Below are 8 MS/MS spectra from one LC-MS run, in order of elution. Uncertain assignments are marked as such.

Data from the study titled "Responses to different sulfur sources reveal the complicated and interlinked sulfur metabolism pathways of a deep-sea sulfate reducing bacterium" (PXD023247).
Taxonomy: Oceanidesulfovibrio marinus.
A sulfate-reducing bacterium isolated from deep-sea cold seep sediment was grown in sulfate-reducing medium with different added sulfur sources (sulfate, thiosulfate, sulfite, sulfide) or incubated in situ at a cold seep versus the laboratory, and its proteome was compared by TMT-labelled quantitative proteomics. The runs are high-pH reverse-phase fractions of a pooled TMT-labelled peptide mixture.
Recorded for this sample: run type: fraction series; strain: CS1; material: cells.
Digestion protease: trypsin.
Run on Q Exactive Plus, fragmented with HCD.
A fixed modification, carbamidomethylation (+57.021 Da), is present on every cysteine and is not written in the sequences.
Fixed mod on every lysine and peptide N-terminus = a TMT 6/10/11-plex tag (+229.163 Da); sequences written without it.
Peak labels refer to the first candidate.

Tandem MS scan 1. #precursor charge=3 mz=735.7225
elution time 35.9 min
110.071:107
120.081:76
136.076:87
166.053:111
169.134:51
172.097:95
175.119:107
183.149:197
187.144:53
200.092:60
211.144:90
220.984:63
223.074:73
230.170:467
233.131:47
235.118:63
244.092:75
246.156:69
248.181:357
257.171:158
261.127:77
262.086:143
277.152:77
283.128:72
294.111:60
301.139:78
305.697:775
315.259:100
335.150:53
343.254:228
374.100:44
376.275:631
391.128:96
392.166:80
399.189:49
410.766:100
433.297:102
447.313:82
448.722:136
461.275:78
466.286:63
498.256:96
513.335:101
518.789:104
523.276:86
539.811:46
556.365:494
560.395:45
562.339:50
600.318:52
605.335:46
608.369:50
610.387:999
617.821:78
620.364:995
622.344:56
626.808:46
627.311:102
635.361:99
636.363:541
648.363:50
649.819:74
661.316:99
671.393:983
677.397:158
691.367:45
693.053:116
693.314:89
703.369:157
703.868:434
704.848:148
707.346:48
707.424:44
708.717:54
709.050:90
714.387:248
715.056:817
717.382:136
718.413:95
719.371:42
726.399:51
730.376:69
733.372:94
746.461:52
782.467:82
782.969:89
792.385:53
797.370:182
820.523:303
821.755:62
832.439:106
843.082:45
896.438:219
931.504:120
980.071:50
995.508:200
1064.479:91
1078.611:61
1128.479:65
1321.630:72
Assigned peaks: 110.071 imm. H; 120.081 imm. F; 230.170 intact tag; 257.171 y2^2+; 305.697 y3^2+; 376.275 y1; 391.128 int. M(ox)NE; 410.766 y5^2+; 466.286 y6-H2O^2+; 513.335 y2; 610.387 y3; 714.387 parent-CH4SO^3+; 733.372 b5-CH4SO; 797.370 b5; 820.523 y5; 832.439 b6-CH4SO; 896.438 b6; 931.504 b7-CH4SO; 995.508 b7; 1321.630 b10-CH4SO
Hits: {"M(ox)SAFDVVM(ox)NEPIPHK": "99%"}
Monoisotopic mass: 2204.1375 Da | Precursor mass error: +3.7 ppm | Matched intensity: 33%

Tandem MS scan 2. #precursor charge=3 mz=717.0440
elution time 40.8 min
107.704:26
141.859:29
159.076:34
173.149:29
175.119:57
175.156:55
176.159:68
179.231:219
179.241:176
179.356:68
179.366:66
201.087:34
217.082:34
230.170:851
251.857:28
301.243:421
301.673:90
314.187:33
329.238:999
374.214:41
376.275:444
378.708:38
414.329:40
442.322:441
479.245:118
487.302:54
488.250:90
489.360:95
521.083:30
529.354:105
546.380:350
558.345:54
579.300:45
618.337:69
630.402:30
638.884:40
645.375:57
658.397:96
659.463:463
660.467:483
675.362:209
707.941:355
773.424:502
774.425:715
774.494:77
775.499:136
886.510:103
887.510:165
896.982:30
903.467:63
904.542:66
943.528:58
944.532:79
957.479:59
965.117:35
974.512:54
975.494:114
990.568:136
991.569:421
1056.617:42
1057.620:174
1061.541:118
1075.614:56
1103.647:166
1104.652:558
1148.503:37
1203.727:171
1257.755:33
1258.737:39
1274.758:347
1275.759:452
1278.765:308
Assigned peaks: 175.119 y1; 230.170 intact tag; 374.214 y3; 479.245 y9-NH3^2+; 487.302 b3; 558.345 b4; 579.300 y11-NH3^2+; 618.337 y5; 645.375 b5; 675.362 y6; 774.425 b6; 903.467 y8; 957.479 b8-H2O; 974.512 y9; 975.494 b8; 1061.541 y10
Hits: {"AVSASENSLSAEVGMLQAR": "85%"}
Monoisotopic mass: 2148.1048 Da | Precursor mass error: +2.5 ppm | Matched intensity: 22%
Likely interfering peptide: VISEDIGLK (2+), giving 376.275 y1; 442.322 b2; 489.360 y2; 529.354 b3; 546.380 y3; 658.397 b4; 659.463 y4; 773.424 b5; 774.494 y5; 886.510 b6; 943.528 b7; 990.568 y7; 1056.617 b8; 1103.647 y8

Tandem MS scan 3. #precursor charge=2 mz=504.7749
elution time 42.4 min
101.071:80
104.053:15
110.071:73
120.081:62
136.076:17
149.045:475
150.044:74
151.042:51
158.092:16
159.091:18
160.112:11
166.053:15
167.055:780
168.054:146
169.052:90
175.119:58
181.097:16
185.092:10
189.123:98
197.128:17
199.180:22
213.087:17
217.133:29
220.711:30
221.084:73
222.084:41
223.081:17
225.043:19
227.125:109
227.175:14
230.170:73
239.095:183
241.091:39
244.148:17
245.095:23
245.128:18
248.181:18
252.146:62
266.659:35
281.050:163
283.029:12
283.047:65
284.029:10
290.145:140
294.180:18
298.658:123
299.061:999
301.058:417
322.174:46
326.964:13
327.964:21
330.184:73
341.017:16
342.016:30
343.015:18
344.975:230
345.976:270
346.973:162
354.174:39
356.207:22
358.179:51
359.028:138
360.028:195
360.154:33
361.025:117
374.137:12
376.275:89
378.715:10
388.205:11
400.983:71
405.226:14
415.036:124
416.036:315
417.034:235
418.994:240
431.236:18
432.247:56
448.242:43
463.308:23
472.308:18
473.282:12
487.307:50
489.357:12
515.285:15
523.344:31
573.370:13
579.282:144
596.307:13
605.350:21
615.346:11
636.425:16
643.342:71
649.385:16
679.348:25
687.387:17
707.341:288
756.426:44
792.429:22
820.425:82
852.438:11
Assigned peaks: 101.071 imm. Q; 104.053 imm. M; 189.123 y2; 230.170 intact tag; 448.242 b2; 515.285 b3-CH4SO; 579.282 b3; 643.342 b4-CH4SO; 679.348 a4; 707.341 b4; 756.426 b5-CH4SO; 792.429 a5; 820.425 b5
Hits: {"M(ox)AMQLLG": "50%", "MAM(ox)QLLG": "40%"}
Positional isomers that this scan does not fully resolve.

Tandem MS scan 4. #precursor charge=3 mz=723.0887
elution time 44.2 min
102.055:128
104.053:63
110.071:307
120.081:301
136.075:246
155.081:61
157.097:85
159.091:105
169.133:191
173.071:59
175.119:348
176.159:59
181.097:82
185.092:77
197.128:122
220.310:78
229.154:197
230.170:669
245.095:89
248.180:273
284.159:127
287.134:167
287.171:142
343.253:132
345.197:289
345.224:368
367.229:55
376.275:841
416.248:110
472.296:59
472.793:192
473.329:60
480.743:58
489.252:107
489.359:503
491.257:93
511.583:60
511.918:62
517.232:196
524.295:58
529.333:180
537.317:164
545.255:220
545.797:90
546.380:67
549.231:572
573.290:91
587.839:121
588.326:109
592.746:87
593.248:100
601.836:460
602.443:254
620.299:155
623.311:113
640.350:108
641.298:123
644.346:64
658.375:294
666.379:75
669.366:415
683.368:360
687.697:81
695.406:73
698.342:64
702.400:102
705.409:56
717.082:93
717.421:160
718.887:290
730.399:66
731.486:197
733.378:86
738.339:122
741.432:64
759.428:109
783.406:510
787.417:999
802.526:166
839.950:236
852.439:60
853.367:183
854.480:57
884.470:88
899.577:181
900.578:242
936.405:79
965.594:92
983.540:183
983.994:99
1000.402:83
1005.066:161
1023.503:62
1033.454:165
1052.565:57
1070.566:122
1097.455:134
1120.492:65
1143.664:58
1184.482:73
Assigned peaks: 102.055 imm. E; 136.075 imm. Y; 230.170 intact tag; 345.197 b1; 376.275 y1; 472.793 b4^2+; 489.359 y2; 537.317 b5^2+; 601.836 b6^2+; 602.443 y3; 683.368 b7^2+; 717.082 parent-H2O^3+; 717.421 parent-H2O^3+ isotope; 718.887 b8^2+; 731.486 y4; 783.406 b9^2+; 802.526 y5; 839.950 b10^2+; 965.594 y6
Hits: {"DKLEEEYAELIK": "99%"}
Monoisotopic mass: 2166.2392 Da | Precursor mass error: +2.3 ppm | Matched intensity: 34%

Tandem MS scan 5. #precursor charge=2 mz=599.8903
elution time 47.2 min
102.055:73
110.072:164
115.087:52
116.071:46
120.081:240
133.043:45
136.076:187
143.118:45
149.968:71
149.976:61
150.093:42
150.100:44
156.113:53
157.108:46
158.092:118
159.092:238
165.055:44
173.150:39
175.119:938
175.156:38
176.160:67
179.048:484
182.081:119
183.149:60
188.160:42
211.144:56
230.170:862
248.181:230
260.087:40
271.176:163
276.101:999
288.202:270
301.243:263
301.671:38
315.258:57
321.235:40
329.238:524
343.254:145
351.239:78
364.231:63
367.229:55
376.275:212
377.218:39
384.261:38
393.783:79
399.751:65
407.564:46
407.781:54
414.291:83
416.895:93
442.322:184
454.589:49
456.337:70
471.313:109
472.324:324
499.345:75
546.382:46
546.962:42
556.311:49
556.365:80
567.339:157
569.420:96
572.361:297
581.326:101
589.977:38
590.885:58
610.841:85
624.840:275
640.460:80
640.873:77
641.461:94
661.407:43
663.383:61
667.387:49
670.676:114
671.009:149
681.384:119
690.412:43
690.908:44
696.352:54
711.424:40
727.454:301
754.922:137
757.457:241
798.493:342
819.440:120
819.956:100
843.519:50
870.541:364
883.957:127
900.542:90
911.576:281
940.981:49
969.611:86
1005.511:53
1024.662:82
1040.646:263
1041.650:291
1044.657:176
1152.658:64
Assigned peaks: 102.055 imm. E; 157.108 y1-H2O; 158.092 y1-NH3; 175.119 y1; 230.170 intact tag; 271.176 y2-NH3; 288.202 y2; 301.243 a1; 329.238 b1; 384.261 y3-NH3; 442.322 b2; 472.324 y4; 499.345 b3; 590.885 parent-H2O^2+; 727.454 b5; 757.457 y7; 798.493 b6; 870.541 y8; 911.576 b7; 1024.662 b8
Hits: {"VIGVEALIR": "99%"}
Monoisotopic mass: 1197.7648 Da | Precursor mass error: +1.0 ppm | Matched intensity: 39%

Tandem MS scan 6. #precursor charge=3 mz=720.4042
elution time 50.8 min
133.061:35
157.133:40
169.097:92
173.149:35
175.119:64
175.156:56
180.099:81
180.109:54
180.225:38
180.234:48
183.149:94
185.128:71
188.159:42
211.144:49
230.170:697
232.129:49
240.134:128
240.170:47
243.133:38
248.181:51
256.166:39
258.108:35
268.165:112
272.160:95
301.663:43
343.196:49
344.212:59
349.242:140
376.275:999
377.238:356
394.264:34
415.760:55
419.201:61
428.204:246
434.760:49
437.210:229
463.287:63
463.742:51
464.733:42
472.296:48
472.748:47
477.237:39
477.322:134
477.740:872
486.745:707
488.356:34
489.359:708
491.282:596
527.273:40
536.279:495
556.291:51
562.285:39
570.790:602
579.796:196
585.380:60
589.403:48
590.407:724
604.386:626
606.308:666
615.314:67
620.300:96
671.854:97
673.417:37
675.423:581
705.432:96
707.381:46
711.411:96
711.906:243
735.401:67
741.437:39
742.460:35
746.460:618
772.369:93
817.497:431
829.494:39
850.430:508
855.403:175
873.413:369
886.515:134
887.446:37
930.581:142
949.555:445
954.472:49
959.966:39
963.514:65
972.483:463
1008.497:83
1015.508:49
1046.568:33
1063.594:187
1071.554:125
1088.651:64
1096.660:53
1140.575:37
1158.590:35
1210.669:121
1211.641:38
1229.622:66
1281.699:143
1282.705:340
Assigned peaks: 230.170 intact tag; 256.166 int. ALA; 258.108 int. AAD; 272.160 int. SAL; 343.196 int. SALA; 344.212 b1; 376.275 y1; 489.359 y2; 556.291 b3; 604.386 y3; 675.423 y4; 746.460 y5; 772.369 b5; 817.497 y6; 855.403 b6-H2O; 873.413 b6; 930.581 y7; 954.472 b7-H2O; 972.483 b7; 1071.554 b8; 1088.651 y9; 1140.575 b9-H2O; 1158.590 b9; 1229.622 b10
Hits: {"NPDTDTVVSALAAADLK": "99%"}
Monoisotopic mass: 2158.1887 Da | Precursor mass error: +1.0 ppm | Matched intensity: 37%
Likely interfering peptide: FNPFDLTK (2+), giving 477.322 y2; 491.282 b2; 590.407 y3; 705.432 y4; 735.401 b4; 850.430 b5; 949.555 y6; 963.514 b6; 1063.594 y7

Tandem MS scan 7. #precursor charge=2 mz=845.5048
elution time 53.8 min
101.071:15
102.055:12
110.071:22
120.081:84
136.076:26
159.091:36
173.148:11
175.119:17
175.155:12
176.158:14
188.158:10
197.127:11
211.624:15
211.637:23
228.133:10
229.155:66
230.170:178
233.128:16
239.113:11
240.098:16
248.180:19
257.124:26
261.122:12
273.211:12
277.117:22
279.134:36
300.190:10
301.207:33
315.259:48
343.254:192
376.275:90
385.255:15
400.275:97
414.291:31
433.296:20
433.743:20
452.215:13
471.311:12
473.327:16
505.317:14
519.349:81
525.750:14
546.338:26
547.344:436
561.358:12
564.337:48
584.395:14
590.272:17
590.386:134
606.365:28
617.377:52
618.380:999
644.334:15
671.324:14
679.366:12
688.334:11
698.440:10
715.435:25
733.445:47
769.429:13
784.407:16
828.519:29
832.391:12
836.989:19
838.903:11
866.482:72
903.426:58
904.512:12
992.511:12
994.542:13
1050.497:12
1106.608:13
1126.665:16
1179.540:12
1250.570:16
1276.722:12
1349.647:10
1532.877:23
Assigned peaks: 230.170 intact tag; 273.211 a1; 301.207 b1; 376.275 y1; 414.291 b2; 433.296 y2; 471.311 b3; 564.337 y3; 584.395 b4; 679.366 y4; 698.440 b5; 836.989 parent-NH3^2+; 1106.608 y8; 1126.665 b9; 1276.722 y10
Hits: {"AIGINSLLDMGK": "90%"}
Monoisotopic mass: 1688.9901 Da | Precursor mass error: +2.9 ppm | Matched intensity: 14%

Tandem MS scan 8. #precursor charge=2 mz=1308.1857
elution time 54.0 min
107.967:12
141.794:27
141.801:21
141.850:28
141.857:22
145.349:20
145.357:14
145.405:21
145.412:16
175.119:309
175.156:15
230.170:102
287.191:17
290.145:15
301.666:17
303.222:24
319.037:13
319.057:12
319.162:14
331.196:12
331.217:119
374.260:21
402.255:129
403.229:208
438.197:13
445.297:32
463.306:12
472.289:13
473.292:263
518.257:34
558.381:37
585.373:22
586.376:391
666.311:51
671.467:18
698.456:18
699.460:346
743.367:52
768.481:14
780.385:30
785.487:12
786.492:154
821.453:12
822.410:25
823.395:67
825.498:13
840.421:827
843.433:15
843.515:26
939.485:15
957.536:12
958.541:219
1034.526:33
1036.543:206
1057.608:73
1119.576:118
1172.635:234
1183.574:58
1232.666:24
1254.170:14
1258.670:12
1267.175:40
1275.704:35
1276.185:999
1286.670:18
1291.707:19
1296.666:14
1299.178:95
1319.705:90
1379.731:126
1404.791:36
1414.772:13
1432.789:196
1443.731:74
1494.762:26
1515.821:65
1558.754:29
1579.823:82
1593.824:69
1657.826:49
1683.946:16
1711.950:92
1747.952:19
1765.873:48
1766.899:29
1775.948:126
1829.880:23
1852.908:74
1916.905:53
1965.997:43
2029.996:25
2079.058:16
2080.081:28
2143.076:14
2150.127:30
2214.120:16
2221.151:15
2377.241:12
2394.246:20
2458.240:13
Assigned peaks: 175.119 y1; 230.170 intact tag; 290.145 y2; 303.222 a1; 331.217 b1; 374.260 a2; 402.255 b2; 403.229 y3; 438.197 int. PPQD; 445.297 a3; 473.292 b3; 518.257 y4; 558.381 a4; 586.376 b4; 666.311 int. PPQDLD; 671.467 a5; 699.460 b5; 743.367 y6; 768.481 b6-H2O; 786.492 b6; 822.410 y7-H2O; 823.395 y7-NH3; 825.498 b7-H2O; 840.421 y7; 843.515 b7; 939.485 y8; 958.541 b8; 1036.543 y9; 1057.608 b9; 1119.576 y10-CH4SO; 1172.635 b10; 1183.574 y10; 1232.666 y11-CH4SO; 1276.185 parent-CH4SO^2+; 1291.707 a11; 1296.666 y11; 1299.178 parent-H2O^2+; 1319.705 b11; 1379.731 y12-CH4SO; 1404.791 a12; 1414.772 b12-H2O; 1432.789 b12; 1443.731 y12; 1494.762 y13-CH4SO; 1515.821 b13-CH4SO; 1558.754 y13; 1579.823 b13; 1593.824 y14-CH4SO; 1657.826 y14; 1711.950 b15-CH4SO; 1747.952 a15; 1765.873 y16-CH4SO; 1775.948 b15; 1829.880 y16; 1852.908 y17-CH4SO; 1916.905 y17; 1965.997 y18-CH4SO; 2029.996 y18; 2080.081 b18-H2O; 2143.076 y19; 2214.120 y20; 2221.151 y21-CH4SO; 2377.241 b21-CH4SO
Hits: {"TAALLSGDVDFIM(ox)PVPPQDLDR": "99%"}
Monoisotopic mass: 2614.3515 Da | Precursor mass error: +2.0 ppm | Matched intensity: 91%